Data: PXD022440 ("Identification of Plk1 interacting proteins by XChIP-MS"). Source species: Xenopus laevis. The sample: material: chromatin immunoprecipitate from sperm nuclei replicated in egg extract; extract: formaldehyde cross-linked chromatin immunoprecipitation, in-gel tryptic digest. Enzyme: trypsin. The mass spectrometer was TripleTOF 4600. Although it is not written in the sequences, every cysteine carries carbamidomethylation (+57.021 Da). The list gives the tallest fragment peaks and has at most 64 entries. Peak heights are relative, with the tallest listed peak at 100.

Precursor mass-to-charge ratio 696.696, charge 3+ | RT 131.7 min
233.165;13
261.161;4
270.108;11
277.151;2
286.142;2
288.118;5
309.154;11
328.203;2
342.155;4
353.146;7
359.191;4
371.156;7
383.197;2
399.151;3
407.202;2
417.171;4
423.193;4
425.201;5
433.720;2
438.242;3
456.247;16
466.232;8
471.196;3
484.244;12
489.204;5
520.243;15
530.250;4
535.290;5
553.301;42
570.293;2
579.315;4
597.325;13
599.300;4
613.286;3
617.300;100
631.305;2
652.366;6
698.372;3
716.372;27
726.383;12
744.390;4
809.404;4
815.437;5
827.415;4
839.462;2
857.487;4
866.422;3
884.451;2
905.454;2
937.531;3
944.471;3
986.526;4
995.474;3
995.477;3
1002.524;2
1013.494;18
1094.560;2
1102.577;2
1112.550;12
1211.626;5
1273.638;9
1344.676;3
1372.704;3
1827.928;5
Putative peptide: LFPGDTIIETGEVVPPM(ox)EK
Probability: 0.99
Molecular formula: C94H150N20O31S | Matched intensity: 72% | Bond coverage: 11 of 18 | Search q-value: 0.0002 | Observed mass: 2087.066 Da | Order taken from the database: L1-F2, P3-T6, T10-G11, M17-K19
Peak assignments:
423.193 → y(3)
520.243 → y(4)
617.300 → y(5)
309.154 → y(5)²⁺
716.372 → y(6)
815.437 → y(7)
944.471 → y(8)
1344.676 → y(12)
1827.928 → y(17)
261.161 → b(2)
631.305 → b(6)
744.390 → b(7)
857.487 → b(8)
986.526 → b(9)
1273.638 → b(12)
1372.704 → b(13)
359.191 → y(3)-CH4SO
456.247 → y(4)-CH4SO
553.301 → y(5)-CH4SO
652.366 → y(6)-CH4SO
905.454 → y(17)-H2O²⁺
726.383 → b(7)-H2O
839.462 → b(8)-H2O
233.165 → a(2)
270.108 → int. PGD
286.142 → int. GEV
288.118 → int. ETG
371.156 → int. PGDT
471.196 → int. PPM(ox)E
484.244 → int. PGDTI
597.325 → int. PGDTII